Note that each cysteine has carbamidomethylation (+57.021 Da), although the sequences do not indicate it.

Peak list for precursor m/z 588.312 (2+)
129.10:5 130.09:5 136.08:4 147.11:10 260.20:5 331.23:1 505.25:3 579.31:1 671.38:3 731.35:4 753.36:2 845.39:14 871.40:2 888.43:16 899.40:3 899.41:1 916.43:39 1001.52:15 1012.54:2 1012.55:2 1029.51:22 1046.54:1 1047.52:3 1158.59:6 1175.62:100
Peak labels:
1175.62	p+
916.43	b8+
1029.51	b9+
888.43	a8+
1001.52	a9+
845.39	b7+
147.11	y1+
129.10	y1-H2O+
260.20	y2+
130.09	y1-NH3+
136.08	immonium Y
731.35	b6+
899.40	b8-NH3+
505.25	b4+
671.38	y6+
1012.55	y9+
579.31	p-H2O++
331.23	y3+
Proposed sequence: YGQRPENALK
Probability correct: 99%
Close rivals: none
Calculated mass: 1174.6095 Da
Share of listed intensity explained: 93%
Cleavages seen: 6 of 9
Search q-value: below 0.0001
Precursor neutral mass: 1174.609 Da
Residues the ladder does not order: G2-R4, P5-E6

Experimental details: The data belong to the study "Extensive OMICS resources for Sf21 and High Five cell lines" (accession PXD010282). The study covers Spodoptera frugiperda and Trichoplusia ni. The sample: strain: High Five; material: cells; extract: tryptic peptides, high pH reversed-phase prefractionated; method: MaxQuant Andromeda peak list, HCD FTMS. Proteins were subjected to digestion with trypsin. These are deconvoluted peaks, so an ion of higher charge, the precursor included, can appear at its 1+ m/z.